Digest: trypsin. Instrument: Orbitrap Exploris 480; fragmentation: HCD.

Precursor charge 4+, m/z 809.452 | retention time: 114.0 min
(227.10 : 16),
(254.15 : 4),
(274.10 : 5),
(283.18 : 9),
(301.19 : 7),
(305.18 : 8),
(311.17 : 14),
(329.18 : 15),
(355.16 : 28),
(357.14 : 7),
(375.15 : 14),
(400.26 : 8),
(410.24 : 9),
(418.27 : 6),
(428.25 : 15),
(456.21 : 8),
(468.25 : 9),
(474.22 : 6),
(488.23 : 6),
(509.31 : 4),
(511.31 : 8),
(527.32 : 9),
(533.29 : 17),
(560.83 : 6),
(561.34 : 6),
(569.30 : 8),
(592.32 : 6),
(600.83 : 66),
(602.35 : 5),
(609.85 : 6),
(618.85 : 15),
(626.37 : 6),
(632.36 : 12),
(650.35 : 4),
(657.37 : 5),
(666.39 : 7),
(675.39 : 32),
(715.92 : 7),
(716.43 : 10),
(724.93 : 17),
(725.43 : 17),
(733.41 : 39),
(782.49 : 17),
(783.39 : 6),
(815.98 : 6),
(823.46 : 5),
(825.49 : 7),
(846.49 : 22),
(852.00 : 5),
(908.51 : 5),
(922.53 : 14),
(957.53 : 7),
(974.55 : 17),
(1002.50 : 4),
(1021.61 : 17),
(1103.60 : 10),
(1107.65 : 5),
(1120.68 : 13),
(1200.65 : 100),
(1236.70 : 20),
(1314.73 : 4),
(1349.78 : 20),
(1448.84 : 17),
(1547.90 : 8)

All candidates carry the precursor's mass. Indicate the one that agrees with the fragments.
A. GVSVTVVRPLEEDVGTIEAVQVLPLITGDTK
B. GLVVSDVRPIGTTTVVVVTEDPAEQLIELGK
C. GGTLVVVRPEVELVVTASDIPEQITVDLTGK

It's C: GGTLVVVRPEVELVVTASDIPEQITVDLTGK.

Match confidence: 99%
Peak labels:
ion	m/z
int(PE)	227.10
int(ASD)	274.10
a4	301.19
y3	305.18
b4-H2O	311.17
b4	329.18
int(PEQ)	355.16
int(TASD)	375.15
y4-H2O	400.26
b5-H2O	410.24
y4	418.27
b5	428.25
int(IPEQ)	468.25
b6-H2O	509.31
b6	527.32
y5	533.29
int(PEQIT)	569.30
y11-NH3^2	592.32
y11^2	600.83
b12-H2O^2	609.85
b12^2	618.85
y6	632.36
y12^2	657.37
b13-H2O^2	666.39
b13^2	675.39
b14-H2O^2	715.92
b14-H2O^2 isotope	716.43
b14^2	724.93
b14^2 isotope	725.43
y7	733.41
b8	782.49
b16-H2O^2	815.98
y8	846.49
y9-NH3	957.53
y9	974.55
y10	1103.60
b11	1107.65
y11	1200.65
b12	1236.70
b13	1349.78
b14	1448.84
b15	1547.90